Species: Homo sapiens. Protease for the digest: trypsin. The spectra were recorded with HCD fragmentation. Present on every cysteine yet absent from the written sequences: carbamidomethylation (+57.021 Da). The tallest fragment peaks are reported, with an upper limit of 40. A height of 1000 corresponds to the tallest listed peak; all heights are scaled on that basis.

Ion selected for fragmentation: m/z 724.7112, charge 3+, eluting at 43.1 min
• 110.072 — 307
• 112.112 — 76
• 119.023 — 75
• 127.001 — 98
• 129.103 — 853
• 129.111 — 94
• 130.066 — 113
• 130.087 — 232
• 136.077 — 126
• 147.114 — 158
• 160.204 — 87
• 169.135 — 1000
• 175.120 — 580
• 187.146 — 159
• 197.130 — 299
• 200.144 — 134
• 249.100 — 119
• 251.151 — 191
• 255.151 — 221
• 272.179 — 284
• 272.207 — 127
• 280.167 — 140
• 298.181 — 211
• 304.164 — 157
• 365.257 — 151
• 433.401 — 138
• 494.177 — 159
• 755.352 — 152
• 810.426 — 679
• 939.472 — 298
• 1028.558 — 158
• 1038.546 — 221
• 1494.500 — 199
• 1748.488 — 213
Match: PVTLLTEQDHVEHNLAAER
Posterior probability: 90%
Calculated mass: 2171.0971 Da
Precursor error: +6.8 ppm
Intensity explained: 47%
Protein: Acetyl-coenzyme A thioesterase (ACOT12, Q8WYK0)
Observed mass: 2171.112 Da
Residues whose order the peaks leave open: P1-V2, L4-H10, H13-N14, L15-A17
Ion assignments: H immonium 110.07, a2 169.14, y1 175.12, b2 197.13, y5++ 280.17, b3 298.18, y2 304.16, y7 810.43, y8 939.47, y9 1038.55